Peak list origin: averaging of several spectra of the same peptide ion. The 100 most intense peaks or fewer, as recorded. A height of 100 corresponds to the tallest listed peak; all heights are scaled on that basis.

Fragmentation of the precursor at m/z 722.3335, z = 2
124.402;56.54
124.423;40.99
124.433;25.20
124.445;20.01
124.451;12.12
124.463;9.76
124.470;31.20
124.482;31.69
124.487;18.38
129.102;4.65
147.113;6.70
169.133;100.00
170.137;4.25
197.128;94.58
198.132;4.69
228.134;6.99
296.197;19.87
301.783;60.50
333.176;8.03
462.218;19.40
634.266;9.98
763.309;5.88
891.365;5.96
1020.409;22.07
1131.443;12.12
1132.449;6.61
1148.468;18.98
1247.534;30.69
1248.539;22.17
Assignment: PVVQEQEGDEGEK (very high, 99%)
Modified residues: none
Chemical formula: C59H94N16O26
Monoisotopic mass: 1442.6525 Da
Intensity explained: 57%
Bond coverage: 9 of 12
Residues the ladder does not order: P1-V2, G8-D9, G11-E12
Assignments: 147.11 y1, 333.18 y3, 462.22 y4, 634.27 y6, 763.31 y7, 891.37 y8, 1020.41 y9, 1148.47 y10, 1247.53 y11, 197.13 b2, 296.20 b3, 129.10 y1-18, 1131.44 y10-17, 169.13 a2, 228.13 int(VQ), 170.14 a2 13C, 198.13 b2 13C, 1132.45 y10-17 13C, 1248.54 y11 13C

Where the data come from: This sample is of Escherichia coli origin. These are HCD spectra.